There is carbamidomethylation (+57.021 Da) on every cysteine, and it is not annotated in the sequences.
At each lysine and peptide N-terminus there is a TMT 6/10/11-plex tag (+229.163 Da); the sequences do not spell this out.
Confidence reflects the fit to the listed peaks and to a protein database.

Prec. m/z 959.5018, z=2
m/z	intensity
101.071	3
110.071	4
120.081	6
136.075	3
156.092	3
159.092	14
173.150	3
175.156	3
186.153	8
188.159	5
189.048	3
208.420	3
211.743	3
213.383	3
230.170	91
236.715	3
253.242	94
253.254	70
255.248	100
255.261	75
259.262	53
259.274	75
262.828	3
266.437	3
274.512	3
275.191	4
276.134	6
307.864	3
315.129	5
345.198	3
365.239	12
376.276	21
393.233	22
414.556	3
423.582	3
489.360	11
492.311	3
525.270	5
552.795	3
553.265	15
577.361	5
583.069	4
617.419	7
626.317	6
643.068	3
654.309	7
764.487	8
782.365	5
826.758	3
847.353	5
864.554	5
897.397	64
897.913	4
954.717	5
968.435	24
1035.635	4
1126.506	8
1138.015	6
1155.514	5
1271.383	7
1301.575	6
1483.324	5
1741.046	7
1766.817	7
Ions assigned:
- 376.276: y1 +K
- 489.360: y2 +I
- 617.419: y3 +Q
- 764.487: y4 +F
- 393.233: b1 +Y
- 553.265: b2 +C
- 654.309: b3 +T
- 782.365: b4 +Q
- 897.397: b5 +D
- 968.435: b6 +A
- 1301.575: b8 +WF
- 365.239: a1
- 525.270: a2
- 626.317: a3
- 315.129: internal QDA
- 101.071: immonium Q
- 120.081: immonium F
- 136.075: immonium Y
- 159.092: immonium W
- 230.170: cleaved tag
Candidate: YCTQDAWFQIK
Conf.: 99%
PTMs: only the fixed ones; Elemental formula: C83[13C]8H134N18[15N]2O23S; Monoisotopic mass: 1916.9861 Da; Mass error: +1.6 ppm; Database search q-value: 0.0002; Protein match: Delta(3,5)-Delta(2,4)-dienoyl-CoA isomerase, mitochondrial (MGAL_10B055141, A0A8B6EPU1); Location: 167-177; Neutral mass: 1916.989 Da; Stretches of unproven order: none

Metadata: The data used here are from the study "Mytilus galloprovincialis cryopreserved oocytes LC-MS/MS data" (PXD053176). The sample was taken from Mytilus galloprovincialis. Experimental condition: material: oocytes; multiplexed conditions: seawater control, DMSO 1.5 M, ethylene glycol 1.5 M, each cryoprotectant with flash freezing or monitored slow freezing; fraction: 6. Protease: trypsin. MS instrument: LTQ Orbitrap Elite.